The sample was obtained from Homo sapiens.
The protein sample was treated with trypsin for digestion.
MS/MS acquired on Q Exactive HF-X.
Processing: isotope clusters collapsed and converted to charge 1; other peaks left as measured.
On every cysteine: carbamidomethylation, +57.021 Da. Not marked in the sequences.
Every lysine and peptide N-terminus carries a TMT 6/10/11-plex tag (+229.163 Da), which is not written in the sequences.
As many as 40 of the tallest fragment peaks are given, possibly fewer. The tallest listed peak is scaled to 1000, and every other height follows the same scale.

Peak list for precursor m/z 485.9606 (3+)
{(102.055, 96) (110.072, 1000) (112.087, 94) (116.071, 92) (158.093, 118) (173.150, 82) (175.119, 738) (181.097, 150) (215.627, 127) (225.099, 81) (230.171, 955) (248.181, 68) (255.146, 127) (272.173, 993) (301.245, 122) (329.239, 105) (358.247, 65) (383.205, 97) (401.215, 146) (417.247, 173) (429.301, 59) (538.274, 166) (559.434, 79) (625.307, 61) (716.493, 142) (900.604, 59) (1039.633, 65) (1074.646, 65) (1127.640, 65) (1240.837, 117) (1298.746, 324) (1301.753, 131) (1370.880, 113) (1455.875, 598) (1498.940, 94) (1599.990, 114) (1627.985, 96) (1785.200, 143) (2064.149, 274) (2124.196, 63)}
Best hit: VHKTDLER (confidence 90%)
PTMs: only the fixed ones; Chemical formula: C58[13C]8H112N16[15N]2O18; Calculated mass: 1454.8611 Da; Share of listed intensity explained: 50%; Bonds covered: 3 of 7; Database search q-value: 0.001; Species: Homo sapiens; Observed mass: 1454.860 Da; Order taken from the database: H2-D5, L6-E7
Annotated peaks: {"102.055": "immonium E", "110.072": "immonium H", "112.087": "immonium R-NH3", "158.093": "y1-NH3", "175.119": "y1", "230.171": "cleaved tag", "301.245": "a1", "329.239": "b1", "417.247": "y3", "1039.633": "b5", "1127.640": "y7", "1455.875": "precursor"}